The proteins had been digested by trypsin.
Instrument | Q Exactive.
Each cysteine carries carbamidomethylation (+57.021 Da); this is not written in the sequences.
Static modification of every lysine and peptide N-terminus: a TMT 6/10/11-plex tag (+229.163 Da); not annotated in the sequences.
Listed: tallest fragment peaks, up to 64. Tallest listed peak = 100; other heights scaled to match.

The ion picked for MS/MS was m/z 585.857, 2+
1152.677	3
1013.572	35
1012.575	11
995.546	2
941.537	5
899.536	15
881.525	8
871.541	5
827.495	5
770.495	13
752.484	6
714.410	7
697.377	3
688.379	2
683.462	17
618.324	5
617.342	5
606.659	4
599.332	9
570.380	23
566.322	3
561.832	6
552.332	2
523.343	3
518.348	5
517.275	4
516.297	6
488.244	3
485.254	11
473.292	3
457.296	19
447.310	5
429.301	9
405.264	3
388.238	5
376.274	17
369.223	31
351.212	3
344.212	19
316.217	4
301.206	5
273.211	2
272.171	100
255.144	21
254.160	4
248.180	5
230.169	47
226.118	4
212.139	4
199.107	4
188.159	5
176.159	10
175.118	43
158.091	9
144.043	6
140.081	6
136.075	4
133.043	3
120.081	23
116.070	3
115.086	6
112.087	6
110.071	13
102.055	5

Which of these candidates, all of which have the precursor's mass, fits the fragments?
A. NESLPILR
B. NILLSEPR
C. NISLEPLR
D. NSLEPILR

B

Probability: 99%
Assignments:
m/z 175.12: y1 +R
m/z 272.17: y2 +P
m/z 488.24: y4 +SE
m/z 714.41: y6 +LL
m/z 827.50: y7 +I
m/z 344.21: b1 +N
m/z 457.30: b2 +I
m/z 570.38: b3 +L
m/z 683.46: b4 +L
m/z 770.50: b5 +S
m/z 899.54: b6 +E
m/z 158.09: y1-17
m/z 254.16: y2-18
m/z 255.14: y2-17
m/z 752.48: b5-18
m/z 881.53: b6-18
m/z 316.22: a1
m/z 429.30: a2
m/z 871.54: a6
m/z 102.06: imm(E)
m/z 112.09: imm(R-17)
m/z 230.17: cleaved tag